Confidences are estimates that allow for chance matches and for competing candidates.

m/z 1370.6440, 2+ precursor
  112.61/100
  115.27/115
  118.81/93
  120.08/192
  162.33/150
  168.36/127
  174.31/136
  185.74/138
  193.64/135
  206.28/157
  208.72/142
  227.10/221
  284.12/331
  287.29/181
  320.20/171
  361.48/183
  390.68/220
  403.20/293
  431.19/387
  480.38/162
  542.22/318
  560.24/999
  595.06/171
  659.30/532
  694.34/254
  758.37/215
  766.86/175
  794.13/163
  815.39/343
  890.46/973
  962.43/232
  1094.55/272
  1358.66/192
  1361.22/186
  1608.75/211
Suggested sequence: [Delta:H(2)C(2)]-EAGFEVVGM[Oxidation]VASYTYGFPVAEEAFK (confidence 90%)
Theoretical neutral mass: 2739.2778 Da; Error: -1.6 ppm; Intensity explained: 67%; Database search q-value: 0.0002; Protein match: Orotate phosphoribosyltransferase (pyrE, A0A2G9IHA2); Location: 141-165; Taxon: Prevotella intermedia; Measured neutral mass: 2739.273 Da; Order taken from the database: E1-A2, V10-A11, S12-Y13, T14-Y15, G16-F17, P18-V19, A20-K25
Fragment assignments: 120.08 F immonium, 227.10 b2+, 284.12 b3+, 403.20 a4+, 431.19 b4+, 542.22 b5-H2O+, 560.24 b5+, 659.30 b6+, 694.34 y6+, 758.37 b7+, 815.39 b8+, 890.46 y8+, 962.43 b9+, 1094.55 y10+, 1358.66 y12+, 1608.75 y14+

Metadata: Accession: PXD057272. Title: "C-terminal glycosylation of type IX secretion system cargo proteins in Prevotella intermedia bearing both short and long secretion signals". Sample organism: Prevotella intermedia ATCC 25611 = DSM 20706. Sample conditions: strain: ATCC 25611; medium: brain-heart infusion and tryptic soy broth with hemin, vitamin K and cysteine; time: 24 h growth. Proteins were cut into peptides with trypsin. The data come from Orbitrap Fusion Lumos.